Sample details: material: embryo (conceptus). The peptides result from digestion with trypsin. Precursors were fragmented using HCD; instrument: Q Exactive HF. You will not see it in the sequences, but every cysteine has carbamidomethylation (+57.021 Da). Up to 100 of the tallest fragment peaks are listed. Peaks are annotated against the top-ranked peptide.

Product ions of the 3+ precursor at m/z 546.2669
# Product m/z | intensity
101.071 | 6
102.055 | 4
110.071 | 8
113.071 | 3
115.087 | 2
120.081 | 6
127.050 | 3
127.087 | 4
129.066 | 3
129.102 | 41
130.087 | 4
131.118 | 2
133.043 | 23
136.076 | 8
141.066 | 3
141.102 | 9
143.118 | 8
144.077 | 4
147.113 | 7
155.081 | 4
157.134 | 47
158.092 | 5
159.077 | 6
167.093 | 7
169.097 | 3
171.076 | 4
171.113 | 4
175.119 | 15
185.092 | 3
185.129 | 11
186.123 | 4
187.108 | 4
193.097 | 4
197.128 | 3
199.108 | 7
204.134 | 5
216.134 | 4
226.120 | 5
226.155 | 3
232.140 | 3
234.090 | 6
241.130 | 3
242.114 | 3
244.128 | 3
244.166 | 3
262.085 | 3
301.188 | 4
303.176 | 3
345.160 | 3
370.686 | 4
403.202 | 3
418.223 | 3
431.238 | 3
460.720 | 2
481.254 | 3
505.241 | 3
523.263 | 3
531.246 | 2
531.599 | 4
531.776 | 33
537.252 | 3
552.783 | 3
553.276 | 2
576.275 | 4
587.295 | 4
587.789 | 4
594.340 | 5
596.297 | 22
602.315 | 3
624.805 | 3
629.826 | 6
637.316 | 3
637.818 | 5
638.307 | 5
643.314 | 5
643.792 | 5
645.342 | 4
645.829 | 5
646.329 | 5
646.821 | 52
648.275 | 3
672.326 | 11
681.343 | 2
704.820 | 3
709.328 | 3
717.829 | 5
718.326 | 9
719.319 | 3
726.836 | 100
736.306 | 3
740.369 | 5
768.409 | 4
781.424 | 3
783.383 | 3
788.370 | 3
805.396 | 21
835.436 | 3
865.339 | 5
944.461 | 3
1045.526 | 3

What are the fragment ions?
101.071 is immonium Q, 102.055 is immonium E, 129.066 is internal GA, 133.043 is immonium C(cam), 136.076 is immonium Y, 157.134 is a2+, 158.092 is y1-NH3+, 175.119 is y1+, 185.129 is b2+, 234.090 is internal CT-CO, 262.085 is internal CT, 303.176 is y3+, 345.160 is b3+, 403.202 is y7++, 431.238 is y4+, 481.254 is y8++, 523.263 is y9-NH3++, 531.776 is y9++, 587.295 is y10-H2O++, 587.789 is y10-NH3++, 596.297 is y10++, 637.818 is y11-H2O++, 638.307 is y11-NH3++, 646.821 is y11++, 717.829 is y12-H2O++, 718.326 is y12-NH3++, 726.836 is y12++, 783.383 is y13++, 788.370 is y7-NH3+, 805.396 is y7+, 1045.526 is y9-NH3+

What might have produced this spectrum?
1. ALCTETRPYNQGAR	0.99

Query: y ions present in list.
y1, y3, y4, y7, y8, y9, y10, y11, y12 and y13.

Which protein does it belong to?
Methylthioribose-1-phosphate isomerase (MRI1, F7DQY2), residues 197 to 210.

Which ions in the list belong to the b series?
b2 and b3.